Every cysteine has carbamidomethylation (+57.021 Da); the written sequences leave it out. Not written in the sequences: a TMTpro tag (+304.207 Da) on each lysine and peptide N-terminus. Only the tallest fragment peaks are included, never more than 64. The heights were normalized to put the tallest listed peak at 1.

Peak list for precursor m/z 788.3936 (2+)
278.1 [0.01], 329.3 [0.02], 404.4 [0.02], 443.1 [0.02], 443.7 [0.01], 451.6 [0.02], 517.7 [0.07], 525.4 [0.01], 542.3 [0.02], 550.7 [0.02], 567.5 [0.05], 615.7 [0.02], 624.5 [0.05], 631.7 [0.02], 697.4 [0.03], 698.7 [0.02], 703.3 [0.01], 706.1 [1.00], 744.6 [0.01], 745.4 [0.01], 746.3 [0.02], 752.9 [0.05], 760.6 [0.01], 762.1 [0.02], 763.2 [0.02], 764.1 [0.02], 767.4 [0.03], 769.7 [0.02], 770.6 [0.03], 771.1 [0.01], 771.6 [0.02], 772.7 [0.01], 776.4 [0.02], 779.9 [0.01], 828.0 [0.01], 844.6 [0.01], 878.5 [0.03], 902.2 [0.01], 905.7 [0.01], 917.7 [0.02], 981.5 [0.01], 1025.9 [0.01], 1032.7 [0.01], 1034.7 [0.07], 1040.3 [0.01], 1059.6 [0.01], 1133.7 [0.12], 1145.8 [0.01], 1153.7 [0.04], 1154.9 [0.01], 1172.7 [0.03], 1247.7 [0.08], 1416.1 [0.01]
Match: VLNCNEVNYF
Probability: 99%
Modifications: only the fixed ones
Elemental formula: C64[13C]7H107N15[15N]2O21S
Theoretical neutral mass: 1574.7724 Da
Share of listed intensity explained: 20%
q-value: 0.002
Neutral mass: 1574.773 Da
Residues whose order the peaks leave open: N3-N5, Y9-F10
Identified fragments: 329.3 y2; 404.4 b1; 517.7 b2; 767.4 y6-18; 905.7 b5; 1034.7 b6; 1133.7 b7; 1172.7 y9; 1247.7 b8

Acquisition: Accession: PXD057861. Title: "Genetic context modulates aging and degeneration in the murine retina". The specimen is from Mus musculus. Protease used: trypsin. The spectra come from Orbitrap Eclipse, and fragmentation was by CID. Fragment m/z values are accurate only to about 0.5.